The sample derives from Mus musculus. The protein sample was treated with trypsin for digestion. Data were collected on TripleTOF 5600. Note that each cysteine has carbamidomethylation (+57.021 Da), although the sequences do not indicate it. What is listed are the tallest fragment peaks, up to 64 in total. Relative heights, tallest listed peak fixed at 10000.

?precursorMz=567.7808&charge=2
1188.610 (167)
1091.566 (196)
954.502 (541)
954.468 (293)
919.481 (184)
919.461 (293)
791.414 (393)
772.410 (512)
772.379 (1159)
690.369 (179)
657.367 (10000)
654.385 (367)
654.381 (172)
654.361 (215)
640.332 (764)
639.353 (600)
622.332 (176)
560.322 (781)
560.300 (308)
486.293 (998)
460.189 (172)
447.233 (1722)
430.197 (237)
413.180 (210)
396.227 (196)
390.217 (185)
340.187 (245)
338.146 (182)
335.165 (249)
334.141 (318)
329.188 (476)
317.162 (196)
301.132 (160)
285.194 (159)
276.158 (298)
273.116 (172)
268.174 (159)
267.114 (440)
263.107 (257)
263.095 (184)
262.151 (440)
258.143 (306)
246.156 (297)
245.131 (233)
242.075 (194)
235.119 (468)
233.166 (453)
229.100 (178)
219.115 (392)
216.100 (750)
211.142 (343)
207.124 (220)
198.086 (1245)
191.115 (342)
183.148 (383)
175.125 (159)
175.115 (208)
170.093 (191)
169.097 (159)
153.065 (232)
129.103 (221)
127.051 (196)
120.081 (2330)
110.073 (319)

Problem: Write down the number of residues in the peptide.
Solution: A total of 11 residues.

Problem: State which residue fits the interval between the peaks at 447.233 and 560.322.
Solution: The step is 113.089; leucine or isoleucine (L/I) has residue mass 113.084 and matches it.

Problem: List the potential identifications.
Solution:
  GSAFDPLGQSR, confident

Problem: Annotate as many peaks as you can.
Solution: 175.115 = y1; 262.151 = y2; 447.233 = y4; 560.322 = y5; 657.367 = y6; 329.188 = y6²⁺; 772.410 = y7; 919.461 = y8; 216.100 = b3; 430.197 = y4-NH3; 639.353 = y6-H2O; 640.332 = y6-NH3; 127.051 = b2-H2O; 198.086 = b3-H2O; 460.189 = b5-H2O; 183.148 = internal PL-CO; 211.142 = internal PL; 219.115 = internal AF; 334.141 = internal AFD; 396.227 = internal PLGQ; 120.081 = imm(F)

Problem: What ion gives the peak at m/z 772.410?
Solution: Ion y7 is the peak at m/z 772.410: the last 7 residues (DPLGQSR), charge 1+.

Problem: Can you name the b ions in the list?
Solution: b3.